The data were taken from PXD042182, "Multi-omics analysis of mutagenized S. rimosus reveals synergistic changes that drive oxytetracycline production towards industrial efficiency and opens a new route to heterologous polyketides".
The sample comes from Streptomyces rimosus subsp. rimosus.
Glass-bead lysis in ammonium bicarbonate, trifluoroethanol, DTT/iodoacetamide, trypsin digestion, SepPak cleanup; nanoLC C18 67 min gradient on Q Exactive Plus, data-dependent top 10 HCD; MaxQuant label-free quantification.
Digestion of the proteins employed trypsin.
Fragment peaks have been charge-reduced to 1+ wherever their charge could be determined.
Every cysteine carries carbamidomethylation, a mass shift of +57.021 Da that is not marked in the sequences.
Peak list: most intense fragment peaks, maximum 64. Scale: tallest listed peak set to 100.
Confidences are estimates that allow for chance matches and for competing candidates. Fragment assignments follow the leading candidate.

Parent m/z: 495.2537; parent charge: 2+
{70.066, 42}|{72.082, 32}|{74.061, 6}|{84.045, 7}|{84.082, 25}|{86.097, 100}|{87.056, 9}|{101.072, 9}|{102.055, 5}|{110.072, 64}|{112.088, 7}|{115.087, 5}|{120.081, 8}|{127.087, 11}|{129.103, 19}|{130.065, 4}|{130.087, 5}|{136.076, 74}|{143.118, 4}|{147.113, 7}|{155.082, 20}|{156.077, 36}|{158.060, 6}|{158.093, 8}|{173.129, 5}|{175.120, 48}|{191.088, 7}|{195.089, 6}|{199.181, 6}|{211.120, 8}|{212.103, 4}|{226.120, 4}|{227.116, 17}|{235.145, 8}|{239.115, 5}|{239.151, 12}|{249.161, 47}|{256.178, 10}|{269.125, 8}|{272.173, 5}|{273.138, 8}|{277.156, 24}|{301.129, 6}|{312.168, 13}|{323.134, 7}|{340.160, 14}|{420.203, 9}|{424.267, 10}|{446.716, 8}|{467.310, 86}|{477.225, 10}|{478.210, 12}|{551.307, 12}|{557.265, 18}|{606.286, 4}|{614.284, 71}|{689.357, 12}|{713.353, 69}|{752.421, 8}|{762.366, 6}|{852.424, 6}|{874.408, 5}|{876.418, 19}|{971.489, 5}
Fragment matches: 175.120 [y1], 420.203 [y3], 557.265 [y4], 614.284 [y5], 713.353 [y6], 876.418 [y7], 277.156 [b2], 158.093 [y1-NH3], 249.161 [a2], 195.089 [internal GH], 72.082 [imm. V], 86.097 [imm. L/I], 87.056 [imm. N], 110.072 [imm. H], 112.088 [imm. R-NH3], 136.076 [imm. Y]
Interpretation: LYVGHNMR
Posterior probability: 0.99
Modifications: none | Chemical formula: C43H68N14O11S | Intensity explained: 52% | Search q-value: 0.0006 | Protein: Oxidoreductase YteT (yteT, A0ABY3YW95) | Protein positions: 120-127 | Neutral mass: 988.493 Da | Stretches of unproven order: N6-M7